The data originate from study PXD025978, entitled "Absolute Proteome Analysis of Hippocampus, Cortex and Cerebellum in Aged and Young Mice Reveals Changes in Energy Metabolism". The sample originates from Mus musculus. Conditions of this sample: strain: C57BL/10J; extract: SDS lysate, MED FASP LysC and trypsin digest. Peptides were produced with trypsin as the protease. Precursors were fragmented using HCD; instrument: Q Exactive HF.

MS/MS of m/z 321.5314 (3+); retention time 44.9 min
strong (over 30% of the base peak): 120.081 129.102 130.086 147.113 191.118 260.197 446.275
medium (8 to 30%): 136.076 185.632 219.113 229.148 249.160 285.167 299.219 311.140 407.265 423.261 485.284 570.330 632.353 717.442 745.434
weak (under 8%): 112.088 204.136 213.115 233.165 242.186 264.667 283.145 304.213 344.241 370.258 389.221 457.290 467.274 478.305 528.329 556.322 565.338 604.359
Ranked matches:
- AGRISAFLK, 0.99
Chemical formula: C44H75N13O11
Theoretical neutral mass: 961.5709 Da
From protein: NADH dehydrogenase [ubiquinone] 1 alpha subcomplex subunit 3 (Ndufa3, Q9CQ91)
Position in protein: 2-10
Organism: Mus musculus
Stretches of unproven order: G2-R3
Labelled peaks:
112.088	imm. R-NH3
120.081	imm. F
129.102	y1-H2O
130.086	y1-NH3
147.113	y1
191.118	b4-NH3(2+)
204.136	y3(2+)
219.113	internal AF
242.186	y2-H2O
260.197	y2
285.167	b3
407.265	y3
446.275	y8(2+)
457.290	a5
467.274	b5-H2O
478.305	y4
485.284	b5
528.329	a6
556.322	b6
565.338	y5